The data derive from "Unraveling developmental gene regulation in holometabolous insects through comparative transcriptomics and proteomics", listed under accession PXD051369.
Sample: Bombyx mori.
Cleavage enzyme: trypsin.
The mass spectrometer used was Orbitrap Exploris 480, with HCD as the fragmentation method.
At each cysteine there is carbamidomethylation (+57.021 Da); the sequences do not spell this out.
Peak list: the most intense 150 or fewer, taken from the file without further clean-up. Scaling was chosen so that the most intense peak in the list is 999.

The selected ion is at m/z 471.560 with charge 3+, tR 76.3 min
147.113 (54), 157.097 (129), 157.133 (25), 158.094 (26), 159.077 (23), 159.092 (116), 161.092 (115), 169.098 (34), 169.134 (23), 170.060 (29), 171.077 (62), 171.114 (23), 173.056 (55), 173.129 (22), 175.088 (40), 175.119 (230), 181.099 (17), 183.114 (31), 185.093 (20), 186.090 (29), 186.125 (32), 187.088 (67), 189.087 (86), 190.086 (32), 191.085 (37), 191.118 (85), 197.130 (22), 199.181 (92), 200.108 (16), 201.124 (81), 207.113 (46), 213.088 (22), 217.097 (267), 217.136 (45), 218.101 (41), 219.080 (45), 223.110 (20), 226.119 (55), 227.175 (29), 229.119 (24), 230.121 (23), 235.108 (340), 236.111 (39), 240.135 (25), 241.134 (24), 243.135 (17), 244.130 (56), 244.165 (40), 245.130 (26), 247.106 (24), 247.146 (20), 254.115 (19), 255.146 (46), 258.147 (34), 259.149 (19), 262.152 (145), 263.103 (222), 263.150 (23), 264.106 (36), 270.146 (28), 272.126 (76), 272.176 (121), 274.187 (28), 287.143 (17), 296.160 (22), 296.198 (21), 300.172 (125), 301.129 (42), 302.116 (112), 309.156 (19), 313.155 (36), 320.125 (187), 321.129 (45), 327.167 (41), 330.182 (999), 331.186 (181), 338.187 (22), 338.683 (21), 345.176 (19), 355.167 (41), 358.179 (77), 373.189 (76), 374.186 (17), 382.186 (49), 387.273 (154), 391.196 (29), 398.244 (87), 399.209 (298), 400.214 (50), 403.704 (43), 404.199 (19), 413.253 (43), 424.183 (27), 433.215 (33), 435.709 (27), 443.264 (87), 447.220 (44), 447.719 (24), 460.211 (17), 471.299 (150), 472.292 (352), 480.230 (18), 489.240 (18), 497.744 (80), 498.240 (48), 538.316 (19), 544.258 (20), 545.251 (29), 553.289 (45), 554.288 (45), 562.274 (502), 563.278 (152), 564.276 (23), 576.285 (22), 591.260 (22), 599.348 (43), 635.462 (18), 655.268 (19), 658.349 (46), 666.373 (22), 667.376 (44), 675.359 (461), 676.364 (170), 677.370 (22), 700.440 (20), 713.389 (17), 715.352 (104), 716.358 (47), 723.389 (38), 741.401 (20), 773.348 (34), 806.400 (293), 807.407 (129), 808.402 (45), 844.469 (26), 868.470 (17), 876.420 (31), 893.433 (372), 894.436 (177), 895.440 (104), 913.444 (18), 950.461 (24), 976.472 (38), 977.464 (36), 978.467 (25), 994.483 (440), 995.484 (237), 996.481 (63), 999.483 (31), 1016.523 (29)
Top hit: FDGVTSMLYHSR
How sure: 99%
Modified residues: none | Molecular formula: C62H93N17O19S | Theoretical neutral mass: 1411.6554 Da | Explained intensity: 53% | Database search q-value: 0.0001 | Neutral mass: 1411.658 Da | Order not fixed by the main ion series: F1-D2
What each peak is: 562.274 y4, 675.359 y5, 994.483 y8, 893.433 y7, 235.108 a2, 399.209 y3, 806.400 y6, 995.484 y8 isotope, 175.119 y1, 263.103 b2, 320.125 b3, 894.436 y7 isotope, 676.364 y5 isotope, 563.278 y4 isotope, 262.152 y2, 807.407 y6 isotope, 157.097 int GV, 161.092 int TS-CO, 302.116 b3-H2O, 895.440 y7 2nd isotope, 189.087 int TS, 201.124 int VT, 497.744 y8 2+, 272.126 int DGV, 996.481 y8 2nd isotope, 171.077 int TS-H2O, 173.056 int DG, 400.214 y3 isotope, 382.186 y3-NH3, 217.136 int ML-CO, 219.080 int SM, 321.129 b3 isotope, 447.220 y7 2+, 403.704 y6 2+, 301.129 int YH, 236.111 a2 isotope, 976.472 y8-H2O, 191.085 int SM-CO, 264.106 b2 isotope, 258.147 int GVT, 433.215 int TSML, 183.114 int VT-H2O, 545.251 y4-NH3, 245.130 int ML, 158.094 y1-NH3, 240.135 int GVT-H2O, 447.719 y7 2+ isotope, 173.129 int VT-CO, 677.370 y5 2nd isotope, 338.187 y5 2+, 345.176 int GVTS, 200.108 y3 2+